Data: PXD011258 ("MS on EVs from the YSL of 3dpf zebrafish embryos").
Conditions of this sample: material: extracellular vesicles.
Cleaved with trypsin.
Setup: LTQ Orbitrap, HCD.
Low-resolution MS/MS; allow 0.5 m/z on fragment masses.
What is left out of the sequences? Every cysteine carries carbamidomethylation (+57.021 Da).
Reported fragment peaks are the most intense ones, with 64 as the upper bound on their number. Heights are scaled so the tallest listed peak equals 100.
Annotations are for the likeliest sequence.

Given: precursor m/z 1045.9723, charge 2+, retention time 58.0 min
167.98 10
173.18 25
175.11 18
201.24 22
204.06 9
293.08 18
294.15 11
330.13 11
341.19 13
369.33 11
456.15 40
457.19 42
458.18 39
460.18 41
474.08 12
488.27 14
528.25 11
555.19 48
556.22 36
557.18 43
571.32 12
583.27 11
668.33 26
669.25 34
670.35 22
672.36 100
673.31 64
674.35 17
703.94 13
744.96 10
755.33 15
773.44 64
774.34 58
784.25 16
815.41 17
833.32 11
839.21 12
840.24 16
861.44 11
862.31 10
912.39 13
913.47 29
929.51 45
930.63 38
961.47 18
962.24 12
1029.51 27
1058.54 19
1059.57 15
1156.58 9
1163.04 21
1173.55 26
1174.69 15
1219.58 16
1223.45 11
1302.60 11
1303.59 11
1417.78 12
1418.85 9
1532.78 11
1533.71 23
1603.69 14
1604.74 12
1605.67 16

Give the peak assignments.
mz,ion
175.11,y1 +R
460.18,y4 +TAI
672.36,y6 +PD
773.44,y7 +T
929.51,y9 +GV
1058.54,y10 +E
1173.55,y11 +D
1302.60,y12 +E
1532.78,y14 +DD
1603.69,y15 +A
201.24,b2 +SI
330.13,b3 +E
488.27,b5 +GT
1219.58,b12
341.19,y3-H2O
755.33,y7-H2O
912.39,y9-NH3
1156.58,y11-NH3
173.18,a2
1059.57,y10 13C
1174.69,y11 13C
1303.59,y12 13C
1604.74,y15 13C

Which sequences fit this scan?
SIEGTADDEDEGVTPDTAIR [99%]

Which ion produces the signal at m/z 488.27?
The ion b5 gives the peak at m/z 488.27; it corresponds to the first 5 residues (SIEGT), charge 1+.